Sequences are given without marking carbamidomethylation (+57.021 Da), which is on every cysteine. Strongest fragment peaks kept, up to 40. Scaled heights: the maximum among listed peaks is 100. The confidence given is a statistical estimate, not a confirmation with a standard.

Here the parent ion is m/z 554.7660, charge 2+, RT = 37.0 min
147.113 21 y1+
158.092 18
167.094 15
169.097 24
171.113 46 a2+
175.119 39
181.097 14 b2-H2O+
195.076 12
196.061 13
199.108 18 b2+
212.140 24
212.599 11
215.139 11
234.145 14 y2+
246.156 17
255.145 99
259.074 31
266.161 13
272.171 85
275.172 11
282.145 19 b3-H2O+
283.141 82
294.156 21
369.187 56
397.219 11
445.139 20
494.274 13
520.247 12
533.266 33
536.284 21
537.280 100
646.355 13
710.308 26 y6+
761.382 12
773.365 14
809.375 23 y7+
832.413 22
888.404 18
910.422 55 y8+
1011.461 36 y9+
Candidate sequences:
  PTTVDETMSK (55%)
  PTTVEETM[Oxidation]GK (40%)
Neutral mass: 1107.517 Da

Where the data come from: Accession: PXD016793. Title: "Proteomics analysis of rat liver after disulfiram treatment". Sample organism: Rattus norvegicus. Sample details: strain: Sprague-Dawley; material: liver; treatment: none (standard diet alone); dose: 0 mg/kg body weight; medium: standard diet; time: 12 weeks. Enzyme used for proteolysis: trypsin. Instrument and fragmentation method: Q Exactive, HCD.